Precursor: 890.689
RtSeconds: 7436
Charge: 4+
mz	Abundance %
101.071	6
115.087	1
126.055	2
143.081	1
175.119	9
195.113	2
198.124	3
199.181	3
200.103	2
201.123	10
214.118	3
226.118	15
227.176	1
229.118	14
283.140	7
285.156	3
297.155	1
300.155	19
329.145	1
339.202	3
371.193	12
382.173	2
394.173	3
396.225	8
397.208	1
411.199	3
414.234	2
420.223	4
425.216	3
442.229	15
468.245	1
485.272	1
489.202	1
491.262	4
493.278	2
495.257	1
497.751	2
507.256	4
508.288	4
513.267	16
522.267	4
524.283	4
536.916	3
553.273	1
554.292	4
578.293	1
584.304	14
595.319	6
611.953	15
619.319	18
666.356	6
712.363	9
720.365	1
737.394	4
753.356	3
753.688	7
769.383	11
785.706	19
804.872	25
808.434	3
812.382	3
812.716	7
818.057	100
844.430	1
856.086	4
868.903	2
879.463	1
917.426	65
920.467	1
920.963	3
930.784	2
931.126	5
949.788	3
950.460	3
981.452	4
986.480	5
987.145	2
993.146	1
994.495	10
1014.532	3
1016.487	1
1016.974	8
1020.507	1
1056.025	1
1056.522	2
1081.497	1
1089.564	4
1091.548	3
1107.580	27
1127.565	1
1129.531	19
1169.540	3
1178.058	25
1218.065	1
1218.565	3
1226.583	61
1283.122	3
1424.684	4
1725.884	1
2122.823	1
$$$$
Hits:
- DLAAAAAQGPQLPPPQAQPQPSGTGGGVSGQDRYDR via the M+1 peak - 0.90
PTMs: none
Chemical formula: C150H236N48O53
Matched intensity: 85%
Protein match: Interferon regulatory factor 2-binding protein 1 (IRF2BP1, Q8IU81)
Residues: 79-114
Protein's organism: Homo sapiens
Order not shown by the fragments: D1-L2, P10-Q11, P15-Q16, P21-D35
Fragment assignments: 101.07: immonium Q; 115.09: int. AA-CO; 143.08: int. AA; 175.12: y1; 195.11: int. PP; 198.12: int. PQ-CO; 200.10: int. AQ; 201.12: a2; 214.12: int. AAA; 226.12: int. PQ; 229.12: b2; 283.14: int. QGP; 285.16: int. AAAA; 297.16: int. PQA; 300.16: b3; 339.20: int. PQL; 371.19: b4; 396.23: int. GPQL; 411.20: int. QGPQ; 414.23: a5; 420.22: int. PPPQ; 425.22: int. PQAQ; 442.23: b5; 485.27: a6; 491.26: int. PPPQA; 495.26: b6-H2O; 513.27: b6; 522.27: int. PPQAQ; 536.92: y16^3; 584.30: b7; 611.95: y18^3; 619.32: int. PPPQAQ; 712.36: b8; 753.36: y22^3; 753.69: y22^3 isotope; 769.38: b9; 785.71: y23^3; 804.87: y16^2; 818.06: y24^3; 868.90: y17^2; 917.43: y18^2; 930.78: y27^3; 931.13: y27^3 isotope; 949.79: y28^3; 981.45: y19^2; 994.50: b11; 1016.97: y20^2; 1089.56: b12-H2O; 1107.58: b12; 1129.53: y22^2; 1169.54: y23-NH3^2; 1178.06: y23^2; 1218.07: y24-NH3^2; 1218.57: y24-NH3^2 isotope; 1226.58: y24^2; 1283.12: y25^2; 1725.88: b18

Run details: organism=Homo sapiens. The sample: material: cells; strain: 143B.TK- and its rho0 derivative (mixed); method: SILAC labelling, Q Exactive; silac mix: rho0 cells versus parental 143B.TK- cells. The protease here was trypsin. The fragmentation method was HCD.